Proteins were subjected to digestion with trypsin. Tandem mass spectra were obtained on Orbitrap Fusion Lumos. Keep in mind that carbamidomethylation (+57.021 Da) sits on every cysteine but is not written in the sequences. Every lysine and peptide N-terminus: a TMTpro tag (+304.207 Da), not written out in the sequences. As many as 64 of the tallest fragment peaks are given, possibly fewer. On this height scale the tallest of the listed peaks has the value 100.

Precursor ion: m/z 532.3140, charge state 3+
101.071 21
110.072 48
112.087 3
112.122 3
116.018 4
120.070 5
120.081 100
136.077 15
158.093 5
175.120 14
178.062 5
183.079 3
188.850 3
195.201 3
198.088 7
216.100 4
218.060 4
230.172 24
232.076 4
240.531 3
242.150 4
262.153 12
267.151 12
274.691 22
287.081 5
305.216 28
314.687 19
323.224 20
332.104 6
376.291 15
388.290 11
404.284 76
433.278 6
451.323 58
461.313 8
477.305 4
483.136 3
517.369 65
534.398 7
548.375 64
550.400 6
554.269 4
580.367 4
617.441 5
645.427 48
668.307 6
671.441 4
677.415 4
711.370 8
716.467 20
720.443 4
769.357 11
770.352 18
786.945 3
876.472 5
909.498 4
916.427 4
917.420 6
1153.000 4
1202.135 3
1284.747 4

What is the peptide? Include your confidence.
VIQACGNPK (confidence 98%)

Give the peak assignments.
{"451.323": "y1+", "548.375": "y2+", "274.691": "y2++", "404.284": "b1+", "517.369": "b2+", "645.427": "b3+", "716.467": "b4+", "376.291": "a1+", "218.060": "internal-CG", "232.076": "internal-AC", "242.150": "internal-IQ", "332.104": "internal-CGN", "101.071": "imm. Q", "305.216": "whole tag"}